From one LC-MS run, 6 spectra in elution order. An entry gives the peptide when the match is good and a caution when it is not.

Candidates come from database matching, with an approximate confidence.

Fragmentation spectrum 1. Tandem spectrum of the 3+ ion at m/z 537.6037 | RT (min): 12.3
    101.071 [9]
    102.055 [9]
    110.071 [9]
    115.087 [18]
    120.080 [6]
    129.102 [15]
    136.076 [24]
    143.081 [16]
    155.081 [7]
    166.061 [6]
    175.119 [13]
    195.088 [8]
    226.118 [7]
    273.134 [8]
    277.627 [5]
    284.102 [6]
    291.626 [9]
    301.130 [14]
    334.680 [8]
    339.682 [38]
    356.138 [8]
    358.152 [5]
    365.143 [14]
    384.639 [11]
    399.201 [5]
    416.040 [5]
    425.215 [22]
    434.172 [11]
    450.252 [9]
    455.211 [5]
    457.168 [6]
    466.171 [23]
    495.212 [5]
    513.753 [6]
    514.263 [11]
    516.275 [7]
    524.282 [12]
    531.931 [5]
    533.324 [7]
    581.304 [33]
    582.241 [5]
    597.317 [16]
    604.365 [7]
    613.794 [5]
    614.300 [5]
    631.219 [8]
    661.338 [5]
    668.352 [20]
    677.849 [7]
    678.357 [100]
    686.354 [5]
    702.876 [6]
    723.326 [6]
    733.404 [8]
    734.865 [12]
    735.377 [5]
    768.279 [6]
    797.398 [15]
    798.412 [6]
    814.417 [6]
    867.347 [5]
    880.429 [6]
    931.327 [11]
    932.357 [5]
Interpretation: AANKEATQEAFM(ox)KR, 99%
What each peak is:
- 668.352: y5
- 115.087: a2
- 143.081: b2
- 597.317: y4
- 797.398: y6
- 175.119: y1
- 734.865: y12^2
- 514.263: b5
- 102.055: imm. E
- 450.252: y3
- 101.071: imm. Q
- 733.404: y6-CH4SO
- 334.680: y5^2
- 533.324: y4-CH4SO
- 677.849: y11^2
- 516.275: p-CH4SO^3
- 120.080: imm. F
- 814.417: b8
- 513.753: y8^2
- 399.201: y6^2
- 531.931: p-NH3^3
- 686.354: b7
- 614.300: y10^2 13C
- 613.794: y10^2
Probably mixed in: YHGHSM(ox)SDPGVSYR (3+, m/z 536.90): b2 301.130, b3 358.152, y3 425.215, b4 495.212, y4 524.282, y5 581.304, b5 582.241, y6 678.357

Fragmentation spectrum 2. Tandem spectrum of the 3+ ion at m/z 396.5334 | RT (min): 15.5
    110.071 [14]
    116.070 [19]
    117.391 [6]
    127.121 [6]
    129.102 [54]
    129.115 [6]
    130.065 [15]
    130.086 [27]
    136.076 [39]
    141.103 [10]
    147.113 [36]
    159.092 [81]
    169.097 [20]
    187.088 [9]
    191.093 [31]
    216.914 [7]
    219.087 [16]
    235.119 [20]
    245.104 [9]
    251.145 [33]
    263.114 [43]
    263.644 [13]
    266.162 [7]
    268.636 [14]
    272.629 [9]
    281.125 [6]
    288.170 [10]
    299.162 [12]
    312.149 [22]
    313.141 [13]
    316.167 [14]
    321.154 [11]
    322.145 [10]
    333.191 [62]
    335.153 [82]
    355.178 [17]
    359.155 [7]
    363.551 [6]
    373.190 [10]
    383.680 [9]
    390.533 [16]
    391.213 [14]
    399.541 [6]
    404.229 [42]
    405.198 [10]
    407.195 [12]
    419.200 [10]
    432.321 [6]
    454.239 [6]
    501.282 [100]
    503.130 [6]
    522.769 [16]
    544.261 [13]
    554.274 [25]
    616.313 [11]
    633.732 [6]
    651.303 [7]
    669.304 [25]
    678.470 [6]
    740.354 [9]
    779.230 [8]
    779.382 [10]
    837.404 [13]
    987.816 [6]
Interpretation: (ac)-THKYDPAWK, 99%
What each peak is:
- 501.282: y4
- 335.153: b5-H2O^2
- 159.092: imm. W
- 333.191: y2
- 129.102: y1-H2O
- 263.114: b2-H2O
- 404.229: y3
- 136.076: imm. Y
- 147.113: y1
- 251.145: y4^2
- 130.086: y1-NH3
- 669.304: b5-H2O
- 554.274: b4-H2O
- 169.097: int PA
- 116.070: a1
- 355.178: int PAW
- 390.533: p-H2O^3
- 522.769: y8^2
- 391.213: b3-H2O
- 316.167: y2-NH3
- 110.071: imm. H
- 407.195: int KYD
- 616.313: y5
- 419.200: b7-H2O^2
- 141.103: int PA-CO
- 779.382: y6
- 383.680: b6-H2O^2
- 266.162: int HK
- 454.239: y7^2
- 281.125: b2

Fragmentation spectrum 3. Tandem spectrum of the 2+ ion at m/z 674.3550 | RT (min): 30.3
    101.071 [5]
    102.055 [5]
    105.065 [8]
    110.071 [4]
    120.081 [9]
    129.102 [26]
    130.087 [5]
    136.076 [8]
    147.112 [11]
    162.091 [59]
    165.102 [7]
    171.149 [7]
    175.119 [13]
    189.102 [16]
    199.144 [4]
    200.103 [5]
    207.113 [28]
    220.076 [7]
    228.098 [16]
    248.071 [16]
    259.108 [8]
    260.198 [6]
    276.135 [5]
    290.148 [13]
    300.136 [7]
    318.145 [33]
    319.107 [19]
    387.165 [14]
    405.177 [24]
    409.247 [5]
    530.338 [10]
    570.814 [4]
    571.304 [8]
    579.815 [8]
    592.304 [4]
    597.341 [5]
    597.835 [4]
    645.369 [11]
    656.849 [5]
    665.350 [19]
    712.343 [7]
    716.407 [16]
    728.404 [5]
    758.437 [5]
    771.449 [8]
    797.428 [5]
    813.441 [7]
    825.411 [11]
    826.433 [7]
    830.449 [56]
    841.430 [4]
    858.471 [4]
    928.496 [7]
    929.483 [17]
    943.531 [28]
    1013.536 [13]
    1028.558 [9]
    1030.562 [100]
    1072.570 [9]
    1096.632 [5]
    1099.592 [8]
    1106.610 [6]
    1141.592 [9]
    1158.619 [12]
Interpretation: (ac)-FQSLNADINKR, 99%
What each peak is:
- 1030.562: y9
- 162.091: a1
- 830.449: y7
- 318.145: b2
- 943.531: y8
- 405.177: b3
- 665.350: p-H2O^2
- 716.407: y6
- 387.165: b3-H2O
- 290.148: a2
- 1013.536: y9-NH3
- 175.119: y1
- 1158.619: y10
- 645.369: y5
- 530.338: y4
- 120.081: imm. F
- 1141.592: y10-NH3
- 579.815: y10^2
- 571.304: y10-NH3^2
- 300.136: b2-H2O
- 101.071: imm. Q
- 570.814: y10-H2O^2

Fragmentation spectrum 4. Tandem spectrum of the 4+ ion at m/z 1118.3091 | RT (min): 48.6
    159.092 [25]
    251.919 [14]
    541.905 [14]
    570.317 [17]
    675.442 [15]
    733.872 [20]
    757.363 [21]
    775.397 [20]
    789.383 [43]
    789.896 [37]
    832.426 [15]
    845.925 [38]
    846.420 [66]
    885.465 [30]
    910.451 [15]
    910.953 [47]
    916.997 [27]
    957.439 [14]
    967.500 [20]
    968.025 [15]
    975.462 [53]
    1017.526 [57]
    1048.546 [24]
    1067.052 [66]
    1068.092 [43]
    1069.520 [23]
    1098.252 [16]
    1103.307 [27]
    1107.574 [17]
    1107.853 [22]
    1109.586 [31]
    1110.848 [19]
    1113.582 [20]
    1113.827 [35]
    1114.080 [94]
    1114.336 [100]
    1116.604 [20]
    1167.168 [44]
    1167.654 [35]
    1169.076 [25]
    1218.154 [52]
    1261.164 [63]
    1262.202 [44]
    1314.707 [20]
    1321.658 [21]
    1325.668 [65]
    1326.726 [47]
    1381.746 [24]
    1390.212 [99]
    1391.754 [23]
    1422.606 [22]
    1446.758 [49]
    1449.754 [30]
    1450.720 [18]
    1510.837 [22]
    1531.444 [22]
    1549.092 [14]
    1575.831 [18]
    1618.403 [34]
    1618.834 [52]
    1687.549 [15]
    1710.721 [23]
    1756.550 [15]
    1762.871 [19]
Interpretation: NREELDKYWSQQIEESTTVVTTQSAEVGAAETTLTELRR via the M+1 peak, 60%; or other, 40%
What each peak is:
- 1114.336: p-NH3^4 13C2
- 1390.212: y26^2
- 1114.080: p-NH3^4 13C
- 1067.052: y20^2
- 846.420: b21^3
- 1325.668: y25^2
- 1261.164: y24^2
- 1017.526: y19^2
- 975.462: b25^3
- 1446.758: y27^2
- 910.953: b14^2 13C
- 789.383: b12^2
- 845.925: b13^2
- 1113.827: p-NH3^4
- 885.465: b7
- 159.092: imm. W
- 1169.076: b19^2
- 757.363: b6
- 1113.582: p-H2O^4
- 1116.604: y21^2
- 1107.574: y21-H2O^2
- 910.451: b14^2

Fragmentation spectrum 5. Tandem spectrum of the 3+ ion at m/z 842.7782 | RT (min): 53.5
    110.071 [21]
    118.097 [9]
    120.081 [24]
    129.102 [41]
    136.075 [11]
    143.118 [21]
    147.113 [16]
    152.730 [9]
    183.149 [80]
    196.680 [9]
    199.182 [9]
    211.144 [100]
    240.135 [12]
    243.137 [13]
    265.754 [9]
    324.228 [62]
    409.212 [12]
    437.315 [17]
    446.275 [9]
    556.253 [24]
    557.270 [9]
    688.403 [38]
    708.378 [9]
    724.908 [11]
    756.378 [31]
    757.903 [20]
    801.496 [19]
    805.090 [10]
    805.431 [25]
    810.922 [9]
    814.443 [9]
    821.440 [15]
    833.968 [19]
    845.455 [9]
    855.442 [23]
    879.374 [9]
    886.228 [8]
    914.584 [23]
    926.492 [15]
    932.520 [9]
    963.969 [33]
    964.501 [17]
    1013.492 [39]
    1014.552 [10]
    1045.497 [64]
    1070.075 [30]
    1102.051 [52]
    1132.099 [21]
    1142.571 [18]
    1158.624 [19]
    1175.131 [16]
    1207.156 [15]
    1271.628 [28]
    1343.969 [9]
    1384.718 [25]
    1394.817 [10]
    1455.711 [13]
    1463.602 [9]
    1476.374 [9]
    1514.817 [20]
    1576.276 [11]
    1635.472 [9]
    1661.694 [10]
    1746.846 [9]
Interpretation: IPILYGEVEKLEESAVTVM(ox)FDK, 90%
What each peak is:
- 211.144: b2
- 183.149: a2
- 1045.497: y18^2
- 324.228: b3
- 1102.051: y19^2
- 129.102: y1-H2O
- 1013.492: y9
- 963.969: y17^2
- 120.081: imm. F
- 556.253: y4
- 855.442: y7
- 437.315: b4
- 147.113: y1
- 821.440: p-CH4SO^3
- 243.137: int LE
- 409.212: y3
- 136.075: imm. Y
- 1014.552: b9

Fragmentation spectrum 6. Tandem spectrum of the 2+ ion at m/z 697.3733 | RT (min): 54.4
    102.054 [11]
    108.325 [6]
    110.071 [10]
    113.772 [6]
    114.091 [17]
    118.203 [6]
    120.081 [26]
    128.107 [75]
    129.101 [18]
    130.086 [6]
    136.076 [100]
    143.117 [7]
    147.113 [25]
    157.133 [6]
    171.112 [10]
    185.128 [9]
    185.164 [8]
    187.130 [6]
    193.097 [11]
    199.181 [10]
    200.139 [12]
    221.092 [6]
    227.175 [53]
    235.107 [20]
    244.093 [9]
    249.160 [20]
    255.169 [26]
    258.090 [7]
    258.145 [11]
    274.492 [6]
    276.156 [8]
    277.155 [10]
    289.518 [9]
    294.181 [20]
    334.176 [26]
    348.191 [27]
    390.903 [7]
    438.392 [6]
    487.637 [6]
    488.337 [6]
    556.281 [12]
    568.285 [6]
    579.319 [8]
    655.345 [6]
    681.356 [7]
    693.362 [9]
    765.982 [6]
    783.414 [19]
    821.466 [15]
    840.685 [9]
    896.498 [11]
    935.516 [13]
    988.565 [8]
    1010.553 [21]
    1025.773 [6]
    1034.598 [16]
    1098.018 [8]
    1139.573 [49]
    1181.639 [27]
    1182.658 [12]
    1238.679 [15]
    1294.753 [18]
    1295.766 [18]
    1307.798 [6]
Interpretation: (ac)-IVENIQVFDFK, 99%
What each peak is:
- 128.107: a1
- 227.175: a2
- 1139.573: y9
- 120.081: imm. F
- 255.169: b2
- 147.113: y1
- 294.181: y2
- 783.414: y6
- 129.101: y1-H2O
- 556.281: y4
- 102.054: imm. E
- 896.498: y7
- 277.155: y2-NH3
- 130.086: y1-NH3
- 655.345: y5

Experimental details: Sample source (organism): Homo sapiens. Proteolysis was carried out with trypsin. Fragmentation mode: HCD.